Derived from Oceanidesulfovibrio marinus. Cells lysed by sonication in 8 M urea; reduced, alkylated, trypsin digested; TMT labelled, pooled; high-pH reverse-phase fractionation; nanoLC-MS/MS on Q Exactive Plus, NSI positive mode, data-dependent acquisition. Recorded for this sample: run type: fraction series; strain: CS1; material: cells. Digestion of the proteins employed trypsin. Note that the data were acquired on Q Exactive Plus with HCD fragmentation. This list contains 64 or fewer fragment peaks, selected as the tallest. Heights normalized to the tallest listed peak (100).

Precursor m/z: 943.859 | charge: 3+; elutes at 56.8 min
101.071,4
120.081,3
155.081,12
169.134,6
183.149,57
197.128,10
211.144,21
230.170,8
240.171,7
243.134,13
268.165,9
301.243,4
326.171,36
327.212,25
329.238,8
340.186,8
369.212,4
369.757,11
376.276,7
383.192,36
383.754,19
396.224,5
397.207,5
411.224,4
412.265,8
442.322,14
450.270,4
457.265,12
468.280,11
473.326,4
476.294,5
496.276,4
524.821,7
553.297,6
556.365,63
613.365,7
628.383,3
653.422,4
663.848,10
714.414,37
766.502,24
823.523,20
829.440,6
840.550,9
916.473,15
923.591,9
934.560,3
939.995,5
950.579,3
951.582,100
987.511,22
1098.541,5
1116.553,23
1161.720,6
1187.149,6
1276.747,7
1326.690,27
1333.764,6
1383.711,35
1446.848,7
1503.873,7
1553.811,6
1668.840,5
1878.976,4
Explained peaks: 457.265: y4, 613.365: y5 +R, 714.414: y6 +T, 829.440: y7 +D, 916.473: y8 +S, 987.511: y9 +A, 1116.553: y10 +E, 1326.690: y12 +PI, 663.848: y12²⁺, 1383.711: y13 +G, 1553.811: y15 +GL, 1668.840: y16 +D, 1878.976: y18 +PI, 939.995: y18²⁺, 329.238: b1 +[TMT6plex]-V, 442.322: b2 +I, 556.365: b3 +N, 653.422: b4 +P, 766.502: b5 +L, 823.523: b6 +G, 951.582: b7 +Q, 1161.720: b9 +PI, 1276.747: b10 +D, 1333.764: b11 +G, 1446.848: b12 +L, 1503.873: b13 +G, 1187.149: b21²⁺, 243.134: y2-H2O, 1098.541: y10-H2O, 934.560: b7-NH3, 301.243: a1, 923.591: a7, 155.081: internal GP, 169.134: internal PV-CO, 183.149: internal PL-CO, 197.128: internal PV, 211.144: internal PL, 268.165: internal PLG, 326.171: internal PID, 340.186: internal PIE, 383.192: internal PIDG, 396.224: internal PLGQ, 397.207: internal GPIE, 411.224: internal PIEA, 496.276: internal PIDGL, 553.297: internal PIDGLG, 101.071: imm Q, 230.170: intact tag
Best match: [TMT6plex]-VINPLGQPIDGLGPIEASDTRPVEL - firm
Elemental formula: C123[13C]4H210N31[15N]O40 | Explained intensity: 85% | Bond coverage: 19 of 24 | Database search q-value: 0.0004 | Species: Oceanidesulfovibrio marinus | Precursor neutral mass: 2828.555 Da | Peptide ends: one end was not made by the enzyme